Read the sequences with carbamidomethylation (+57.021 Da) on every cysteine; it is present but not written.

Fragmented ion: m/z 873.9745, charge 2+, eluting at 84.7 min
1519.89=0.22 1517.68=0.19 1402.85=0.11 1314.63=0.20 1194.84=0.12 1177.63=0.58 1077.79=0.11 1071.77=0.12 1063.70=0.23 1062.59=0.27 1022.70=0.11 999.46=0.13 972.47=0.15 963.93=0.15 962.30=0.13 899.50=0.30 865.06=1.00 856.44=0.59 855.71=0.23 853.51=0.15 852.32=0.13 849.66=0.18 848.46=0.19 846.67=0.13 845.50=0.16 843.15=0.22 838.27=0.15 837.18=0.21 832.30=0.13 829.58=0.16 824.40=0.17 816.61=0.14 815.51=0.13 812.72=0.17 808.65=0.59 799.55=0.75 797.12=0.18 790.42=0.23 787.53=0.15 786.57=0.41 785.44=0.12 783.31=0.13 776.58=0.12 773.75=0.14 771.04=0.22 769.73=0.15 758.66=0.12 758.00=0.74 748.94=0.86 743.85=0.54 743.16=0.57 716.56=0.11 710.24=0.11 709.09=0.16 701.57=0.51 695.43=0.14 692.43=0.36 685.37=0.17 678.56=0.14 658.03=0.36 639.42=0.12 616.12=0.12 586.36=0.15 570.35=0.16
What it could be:
* TRSVTLQIYN[Deamidated]HSLTL | 99%
Chemical formula: C77H127N21O25; Monoisotopic mass: 1745.9312 Da; Precursor mass error: +1.9 ppm; Matched intensity: 36%; Bond coverage: 9 of 14; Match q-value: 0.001; From protein: IgGFc-binding protein (FCGBP, Q9Y6R7); Protein's organism: Homo sapiens; Order not fixed by the main ion series: T1-S3, V4-Q7
Identified fragments: 570.35: y5, 658.03: b11(2+), 685.37: y6, 701.57: b12(2+), 758.00: b13(2+), 786.57: b7, 787.53: b7 isotope, 808.65: b14(2+), 848.46: y7, 865.06: precursor-18(2+), 899.50: b8, 1062.59: b9, 1177.63: b10, 1314.63: b11, 1402.85: y12

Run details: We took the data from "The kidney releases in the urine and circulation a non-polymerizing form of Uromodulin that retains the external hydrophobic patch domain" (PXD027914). Sample organism: Homo sapiens. Recorded for this sample: method: Orbitrap Fusion Lumos, chymotrypsin digest, CID. The protein sample was treated with chymotrypsin for digestion. The peptide ions were fragmented by CID. Fragment masses are of low resolution, good to about 0.5 m/z.